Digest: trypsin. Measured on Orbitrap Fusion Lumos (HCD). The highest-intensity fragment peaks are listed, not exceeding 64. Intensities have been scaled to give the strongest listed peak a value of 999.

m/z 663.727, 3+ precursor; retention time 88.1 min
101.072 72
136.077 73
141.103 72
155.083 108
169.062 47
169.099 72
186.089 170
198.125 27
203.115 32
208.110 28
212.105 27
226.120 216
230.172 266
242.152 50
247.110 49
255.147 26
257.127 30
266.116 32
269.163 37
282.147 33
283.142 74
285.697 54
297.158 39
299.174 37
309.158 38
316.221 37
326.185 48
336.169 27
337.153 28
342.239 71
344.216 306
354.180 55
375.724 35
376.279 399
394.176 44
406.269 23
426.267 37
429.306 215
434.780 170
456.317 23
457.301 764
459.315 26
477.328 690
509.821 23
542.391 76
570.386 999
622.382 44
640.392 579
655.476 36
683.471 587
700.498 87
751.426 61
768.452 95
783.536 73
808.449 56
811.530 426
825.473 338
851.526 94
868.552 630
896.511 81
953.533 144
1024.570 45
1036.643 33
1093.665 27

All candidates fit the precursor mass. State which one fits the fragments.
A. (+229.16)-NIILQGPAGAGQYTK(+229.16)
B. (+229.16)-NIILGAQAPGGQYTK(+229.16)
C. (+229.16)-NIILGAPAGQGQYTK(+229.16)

A
Count of matched b and y ions: 16 for A, 10 for B and 12 for C.

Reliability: 99%
Peak identities: 376.279 (y1); 477.328 (y2); 640.392 (y3); 768.452 (y4); 825.473 (y5); 896.511 (y6); 953.533 (y7); 1024.570 (y8); 344.216 (b1); 457.301 (b2); 570.386 (b3); 683.471 (b4); 811.530 (b5); 868.552 (b6); 1036.643 (b8); 1093.665 (b9); 459.315 (y2-H2O); 622.382 (y3-H2O); 751.426 (y4-NH3); 375.724 (y4-H2O 2+); 808.449 (y5-NH3); 851.526 (b6-NH3); 316.221 (a1); 429.306 (a2); 542.391 (a3); 655.476 (a4); 783.536 (a5); 141.103 (int PA-CO); 155.083 (int GP); 169.099 (int PA); 186.089 (int QG); 226.120 (int GPA); 242.152 (int LQ); 257.127 (int AGQ); 283.142 (int QGP); 297.158 (int PAGA); 299.174 (int LQG); 354.180 (int QGPA); 101.072 (immonium Q); 136.077 (immonium Y); 230.172 (intact tag)